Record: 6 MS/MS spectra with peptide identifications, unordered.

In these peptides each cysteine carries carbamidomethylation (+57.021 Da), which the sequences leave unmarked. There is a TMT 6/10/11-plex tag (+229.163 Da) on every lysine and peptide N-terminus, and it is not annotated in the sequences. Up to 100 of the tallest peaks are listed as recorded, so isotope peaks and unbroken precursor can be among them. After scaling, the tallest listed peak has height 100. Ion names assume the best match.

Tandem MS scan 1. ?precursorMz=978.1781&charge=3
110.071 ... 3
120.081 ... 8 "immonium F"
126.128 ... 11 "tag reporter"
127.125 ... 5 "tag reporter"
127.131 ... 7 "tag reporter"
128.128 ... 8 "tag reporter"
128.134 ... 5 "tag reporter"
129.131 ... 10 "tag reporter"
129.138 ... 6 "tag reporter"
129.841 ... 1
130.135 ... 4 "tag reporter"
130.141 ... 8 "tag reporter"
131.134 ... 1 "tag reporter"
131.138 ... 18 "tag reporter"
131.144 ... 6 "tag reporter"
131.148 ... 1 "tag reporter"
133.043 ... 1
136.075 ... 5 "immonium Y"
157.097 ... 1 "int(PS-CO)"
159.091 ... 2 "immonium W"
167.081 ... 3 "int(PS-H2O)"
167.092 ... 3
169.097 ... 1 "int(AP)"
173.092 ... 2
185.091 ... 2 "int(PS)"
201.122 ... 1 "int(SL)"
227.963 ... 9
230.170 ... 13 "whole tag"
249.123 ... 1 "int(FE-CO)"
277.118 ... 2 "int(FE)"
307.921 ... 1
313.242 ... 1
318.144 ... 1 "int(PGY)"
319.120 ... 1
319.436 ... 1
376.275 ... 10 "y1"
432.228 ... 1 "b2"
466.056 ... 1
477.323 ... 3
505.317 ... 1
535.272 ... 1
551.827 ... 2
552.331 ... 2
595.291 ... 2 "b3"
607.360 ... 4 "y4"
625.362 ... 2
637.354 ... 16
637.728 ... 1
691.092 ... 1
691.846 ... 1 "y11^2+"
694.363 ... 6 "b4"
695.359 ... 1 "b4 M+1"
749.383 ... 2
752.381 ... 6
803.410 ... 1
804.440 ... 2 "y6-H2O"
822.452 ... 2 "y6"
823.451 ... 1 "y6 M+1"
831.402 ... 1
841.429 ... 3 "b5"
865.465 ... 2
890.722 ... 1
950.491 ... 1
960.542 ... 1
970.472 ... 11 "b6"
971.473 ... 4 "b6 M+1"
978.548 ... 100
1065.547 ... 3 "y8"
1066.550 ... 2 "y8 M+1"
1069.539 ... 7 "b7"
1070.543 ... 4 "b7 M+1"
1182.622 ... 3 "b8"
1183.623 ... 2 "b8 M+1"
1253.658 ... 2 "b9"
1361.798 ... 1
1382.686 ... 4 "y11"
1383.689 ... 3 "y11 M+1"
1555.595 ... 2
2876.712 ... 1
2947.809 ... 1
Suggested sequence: SDYVFEVIAPSLPGYGWSQGSSK
Chance of being right: 99%
Also possible: none
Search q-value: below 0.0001
From protein: Epoxide hydrolase (Jheh2, Q8SZM7)
Location: 184-206
Measured neutral mass: 2931.512 Da

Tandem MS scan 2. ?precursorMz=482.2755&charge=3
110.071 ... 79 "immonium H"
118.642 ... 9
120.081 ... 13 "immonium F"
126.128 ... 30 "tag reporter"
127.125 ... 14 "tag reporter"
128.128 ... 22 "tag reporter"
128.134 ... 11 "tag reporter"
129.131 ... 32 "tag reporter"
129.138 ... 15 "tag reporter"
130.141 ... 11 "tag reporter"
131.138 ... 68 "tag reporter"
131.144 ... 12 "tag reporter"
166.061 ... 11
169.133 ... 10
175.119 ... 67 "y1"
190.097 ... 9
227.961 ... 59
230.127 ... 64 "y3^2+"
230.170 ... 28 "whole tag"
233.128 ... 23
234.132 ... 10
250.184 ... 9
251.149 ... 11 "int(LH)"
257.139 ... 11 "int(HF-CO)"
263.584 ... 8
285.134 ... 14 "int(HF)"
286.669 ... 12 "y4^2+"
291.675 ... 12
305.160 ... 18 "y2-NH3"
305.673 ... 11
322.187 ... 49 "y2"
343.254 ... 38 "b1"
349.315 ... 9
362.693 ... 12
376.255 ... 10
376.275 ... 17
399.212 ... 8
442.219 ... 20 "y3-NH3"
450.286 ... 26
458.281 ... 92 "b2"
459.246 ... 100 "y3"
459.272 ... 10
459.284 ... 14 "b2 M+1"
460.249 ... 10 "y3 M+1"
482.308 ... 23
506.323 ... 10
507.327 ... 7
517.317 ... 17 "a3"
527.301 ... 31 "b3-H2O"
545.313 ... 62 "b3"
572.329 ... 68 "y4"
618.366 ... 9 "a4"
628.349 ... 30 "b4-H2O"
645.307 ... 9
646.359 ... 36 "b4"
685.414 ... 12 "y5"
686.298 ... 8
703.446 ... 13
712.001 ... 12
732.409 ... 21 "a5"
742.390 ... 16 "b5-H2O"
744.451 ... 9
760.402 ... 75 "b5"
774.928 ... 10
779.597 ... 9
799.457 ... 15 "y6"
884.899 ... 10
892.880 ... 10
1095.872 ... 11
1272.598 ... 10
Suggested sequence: IDSTNLLHFR
Chance of being right: 99%
Also possible: none
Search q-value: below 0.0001
Measured neutral mass: 1443.805 Da

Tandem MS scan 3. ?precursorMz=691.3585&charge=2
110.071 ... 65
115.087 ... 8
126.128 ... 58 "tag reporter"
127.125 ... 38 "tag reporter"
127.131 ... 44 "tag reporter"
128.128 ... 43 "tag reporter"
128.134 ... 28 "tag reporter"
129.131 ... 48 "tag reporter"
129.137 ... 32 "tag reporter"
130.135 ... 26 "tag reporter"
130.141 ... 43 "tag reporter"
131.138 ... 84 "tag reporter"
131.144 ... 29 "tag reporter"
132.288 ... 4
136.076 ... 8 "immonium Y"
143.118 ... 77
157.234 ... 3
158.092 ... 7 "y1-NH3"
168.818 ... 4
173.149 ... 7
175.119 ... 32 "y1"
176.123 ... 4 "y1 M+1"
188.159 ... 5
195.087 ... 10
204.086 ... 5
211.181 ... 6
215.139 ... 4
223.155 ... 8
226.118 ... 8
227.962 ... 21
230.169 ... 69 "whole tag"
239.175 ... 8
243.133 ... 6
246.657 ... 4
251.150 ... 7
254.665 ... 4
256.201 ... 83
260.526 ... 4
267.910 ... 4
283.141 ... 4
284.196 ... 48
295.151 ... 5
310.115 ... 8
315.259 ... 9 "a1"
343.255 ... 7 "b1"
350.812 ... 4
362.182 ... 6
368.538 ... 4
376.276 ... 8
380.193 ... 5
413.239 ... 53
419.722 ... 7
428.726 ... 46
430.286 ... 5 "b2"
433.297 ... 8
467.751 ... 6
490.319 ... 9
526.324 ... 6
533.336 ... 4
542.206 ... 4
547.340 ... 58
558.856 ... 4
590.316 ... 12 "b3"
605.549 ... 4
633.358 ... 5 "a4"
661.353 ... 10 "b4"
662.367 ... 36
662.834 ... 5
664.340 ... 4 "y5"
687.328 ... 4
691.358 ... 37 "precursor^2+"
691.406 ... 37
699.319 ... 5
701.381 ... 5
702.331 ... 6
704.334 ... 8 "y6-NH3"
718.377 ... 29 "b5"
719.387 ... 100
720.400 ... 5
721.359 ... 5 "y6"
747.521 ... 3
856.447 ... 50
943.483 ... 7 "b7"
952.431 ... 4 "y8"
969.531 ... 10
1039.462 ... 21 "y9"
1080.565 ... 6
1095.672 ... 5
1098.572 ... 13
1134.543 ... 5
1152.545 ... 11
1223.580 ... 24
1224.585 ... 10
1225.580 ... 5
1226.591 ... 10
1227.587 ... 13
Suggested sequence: ISCAGPQTYR
Chance of being right: 90%
Also possible: none
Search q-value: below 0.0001
From protein: Zinc-finger protein at 72D, isoform B (Zn72D, Q86BI3)
Location: 212-221
Measured neutral mass: 1380.702 Da

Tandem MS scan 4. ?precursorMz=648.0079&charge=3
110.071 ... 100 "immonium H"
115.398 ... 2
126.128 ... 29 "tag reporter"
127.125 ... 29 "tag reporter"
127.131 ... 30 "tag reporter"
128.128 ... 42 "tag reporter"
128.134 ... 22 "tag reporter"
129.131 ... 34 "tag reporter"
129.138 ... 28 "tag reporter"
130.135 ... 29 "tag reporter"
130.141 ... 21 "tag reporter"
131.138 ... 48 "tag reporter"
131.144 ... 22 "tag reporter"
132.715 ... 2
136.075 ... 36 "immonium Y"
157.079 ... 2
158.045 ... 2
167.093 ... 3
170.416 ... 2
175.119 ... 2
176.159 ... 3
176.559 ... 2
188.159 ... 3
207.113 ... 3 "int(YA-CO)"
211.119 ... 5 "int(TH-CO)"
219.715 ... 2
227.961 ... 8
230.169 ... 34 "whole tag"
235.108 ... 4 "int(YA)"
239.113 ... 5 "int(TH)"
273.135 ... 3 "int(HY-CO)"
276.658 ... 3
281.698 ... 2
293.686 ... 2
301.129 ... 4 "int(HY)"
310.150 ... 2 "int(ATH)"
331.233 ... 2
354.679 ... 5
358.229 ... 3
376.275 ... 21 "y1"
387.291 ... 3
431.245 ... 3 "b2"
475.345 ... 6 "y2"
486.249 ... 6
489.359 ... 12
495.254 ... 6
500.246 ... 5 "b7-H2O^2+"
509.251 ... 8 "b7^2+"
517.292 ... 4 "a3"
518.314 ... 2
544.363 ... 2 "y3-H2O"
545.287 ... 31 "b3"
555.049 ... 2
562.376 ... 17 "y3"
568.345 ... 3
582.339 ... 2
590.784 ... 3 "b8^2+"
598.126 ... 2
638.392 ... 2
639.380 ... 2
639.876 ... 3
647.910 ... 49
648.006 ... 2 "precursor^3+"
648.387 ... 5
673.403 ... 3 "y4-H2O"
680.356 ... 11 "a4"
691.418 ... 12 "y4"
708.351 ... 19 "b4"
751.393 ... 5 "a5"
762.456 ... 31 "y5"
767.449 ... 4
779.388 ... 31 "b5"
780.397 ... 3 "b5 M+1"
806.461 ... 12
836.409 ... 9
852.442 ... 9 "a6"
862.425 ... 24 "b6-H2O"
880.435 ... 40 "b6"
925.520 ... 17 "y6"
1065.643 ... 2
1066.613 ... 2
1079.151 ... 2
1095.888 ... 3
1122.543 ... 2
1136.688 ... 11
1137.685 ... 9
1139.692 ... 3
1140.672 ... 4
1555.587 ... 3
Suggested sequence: SNNYATHYAESVK
Chance of being right: 99%
Also possible: none
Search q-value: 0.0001
Measured neutral mass: 1941.002 Da

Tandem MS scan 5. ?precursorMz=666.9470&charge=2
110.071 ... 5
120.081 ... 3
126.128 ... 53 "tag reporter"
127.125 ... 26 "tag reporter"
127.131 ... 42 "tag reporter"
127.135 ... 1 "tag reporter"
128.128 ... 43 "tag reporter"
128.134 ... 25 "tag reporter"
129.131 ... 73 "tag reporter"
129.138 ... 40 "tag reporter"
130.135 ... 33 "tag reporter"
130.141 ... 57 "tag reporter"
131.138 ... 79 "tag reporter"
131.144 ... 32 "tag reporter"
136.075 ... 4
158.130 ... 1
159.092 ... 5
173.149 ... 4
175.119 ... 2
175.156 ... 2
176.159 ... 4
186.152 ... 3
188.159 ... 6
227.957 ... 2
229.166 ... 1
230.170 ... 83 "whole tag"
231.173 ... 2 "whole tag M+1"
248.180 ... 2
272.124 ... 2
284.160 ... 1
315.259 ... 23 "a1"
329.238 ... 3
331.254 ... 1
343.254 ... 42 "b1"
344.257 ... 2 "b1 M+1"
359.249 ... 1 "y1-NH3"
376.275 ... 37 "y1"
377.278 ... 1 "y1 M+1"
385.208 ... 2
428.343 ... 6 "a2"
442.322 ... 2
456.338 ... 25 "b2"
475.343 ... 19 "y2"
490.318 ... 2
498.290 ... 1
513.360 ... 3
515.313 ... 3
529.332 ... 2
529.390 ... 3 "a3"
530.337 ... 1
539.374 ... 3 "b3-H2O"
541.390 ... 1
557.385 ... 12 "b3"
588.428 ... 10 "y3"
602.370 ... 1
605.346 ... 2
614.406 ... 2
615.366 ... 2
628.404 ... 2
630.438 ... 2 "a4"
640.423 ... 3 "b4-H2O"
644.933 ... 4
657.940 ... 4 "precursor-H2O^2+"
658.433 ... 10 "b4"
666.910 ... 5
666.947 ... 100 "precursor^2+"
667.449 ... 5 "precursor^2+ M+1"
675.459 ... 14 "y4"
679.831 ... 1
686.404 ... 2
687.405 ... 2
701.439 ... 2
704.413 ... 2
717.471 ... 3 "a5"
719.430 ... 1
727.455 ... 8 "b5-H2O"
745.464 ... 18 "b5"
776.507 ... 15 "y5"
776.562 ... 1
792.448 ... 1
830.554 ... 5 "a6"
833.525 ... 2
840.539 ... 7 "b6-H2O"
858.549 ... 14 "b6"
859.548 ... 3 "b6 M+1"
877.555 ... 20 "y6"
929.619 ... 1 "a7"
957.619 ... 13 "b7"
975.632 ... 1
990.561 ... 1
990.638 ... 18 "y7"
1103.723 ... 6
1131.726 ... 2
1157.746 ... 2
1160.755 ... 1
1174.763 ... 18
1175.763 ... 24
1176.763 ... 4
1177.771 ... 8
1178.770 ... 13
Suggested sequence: LLTTSLVK
Chance of being right: 99%
Also possible: none
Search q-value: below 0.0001
Measured neutral mass: 1331.879 Da

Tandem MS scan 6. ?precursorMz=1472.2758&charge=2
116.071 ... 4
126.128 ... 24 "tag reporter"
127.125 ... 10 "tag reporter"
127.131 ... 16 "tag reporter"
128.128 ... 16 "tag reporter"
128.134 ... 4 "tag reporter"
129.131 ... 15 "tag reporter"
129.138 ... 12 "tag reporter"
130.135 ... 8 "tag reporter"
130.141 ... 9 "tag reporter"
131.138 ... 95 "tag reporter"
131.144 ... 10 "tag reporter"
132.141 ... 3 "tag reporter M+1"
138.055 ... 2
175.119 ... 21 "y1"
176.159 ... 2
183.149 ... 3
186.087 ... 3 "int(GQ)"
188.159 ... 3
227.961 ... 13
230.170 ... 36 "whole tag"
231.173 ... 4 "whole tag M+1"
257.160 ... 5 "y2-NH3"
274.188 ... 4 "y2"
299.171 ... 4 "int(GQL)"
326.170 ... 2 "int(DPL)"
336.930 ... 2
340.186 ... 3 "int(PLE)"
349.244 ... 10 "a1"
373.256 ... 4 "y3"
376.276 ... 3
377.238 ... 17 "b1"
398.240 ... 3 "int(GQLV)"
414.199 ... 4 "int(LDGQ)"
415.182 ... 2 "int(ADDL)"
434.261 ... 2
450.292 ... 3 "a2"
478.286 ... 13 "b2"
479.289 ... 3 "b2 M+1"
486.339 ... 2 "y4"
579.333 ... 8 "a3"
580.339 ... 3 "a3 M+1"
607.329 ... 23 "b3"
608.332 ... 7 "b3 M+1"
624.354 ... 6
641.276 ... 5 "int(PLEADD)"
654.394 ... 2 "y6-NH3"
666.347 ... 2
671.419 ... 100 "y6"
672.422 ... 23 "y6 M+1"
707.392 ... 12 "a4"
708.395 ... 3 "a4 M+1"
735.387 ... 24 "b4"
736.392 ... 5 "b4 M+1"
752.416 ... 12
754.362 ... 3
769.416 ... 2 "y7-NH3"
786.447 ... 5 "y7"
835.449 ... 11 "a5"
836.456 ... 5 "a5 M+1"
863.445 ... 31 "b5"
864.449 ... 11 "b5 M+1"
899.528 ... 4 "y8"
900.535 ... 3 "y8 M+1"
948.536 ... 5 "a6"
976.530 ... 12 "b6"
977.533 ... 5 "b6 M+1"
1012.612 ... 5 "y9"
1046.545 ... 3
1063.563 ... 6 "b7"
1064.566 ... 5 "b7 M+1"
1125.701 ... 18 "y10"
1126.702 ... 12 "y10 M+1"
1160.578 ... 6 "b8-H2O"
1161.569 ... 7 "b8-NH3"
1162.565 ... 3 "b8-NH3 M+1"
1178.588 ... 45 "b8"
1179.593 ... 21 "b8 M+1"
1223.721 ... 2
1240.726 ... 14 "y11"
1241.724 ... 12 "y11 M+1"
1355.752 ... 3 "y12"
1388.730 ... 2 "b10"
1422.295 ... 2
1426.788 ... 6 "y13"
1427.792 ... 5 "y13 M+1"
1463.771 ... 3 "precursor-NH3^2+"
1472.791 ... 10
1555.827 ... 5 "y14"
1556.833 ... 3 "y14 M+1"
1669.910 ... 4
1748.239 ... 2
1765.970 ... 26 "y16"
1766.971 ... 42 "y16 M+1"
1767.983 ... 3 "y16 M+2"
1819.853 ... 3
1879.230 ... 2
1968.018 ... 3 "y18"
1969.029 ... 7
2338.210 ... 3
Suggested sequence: FTEQQLSDPLEADDLLLDGQLVVR
Chance of being right: 99%
Also possible: none
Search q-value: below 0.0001
From protein: EG:8D8.1 protein (fs(1)N, O76904)
Location: 1433-1456
Measured neutral mass: 2942.537 Da

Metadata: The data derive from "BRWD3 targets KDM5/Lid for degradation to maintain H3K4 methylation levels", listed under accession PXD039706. The sample is from Drosophila melanogaster. The study asks how the Cul4-DDB1 substrate receptor BRWD3 controls H3K4 methylation in Drosophila. Anti-HA immunoprecipitates from embryos expressing BRWD3-HA and from Oregon-R control embryos (three biological replicates each) were TMT-labelled, pooled and analysed together to find BRWD3 interactors. Conditions of this sample: material: embryos; time: 18-24 h after egg laying; extract: anti-HA immunoprecipitation; mixed conditions: BRWD3-HA IP and Oregon-R control IP, 3 replicates each. Digestion of the proteins employed trypsin. The mass spectrometer used was Orbitrap Fusion, with HCD as the fragmentation method.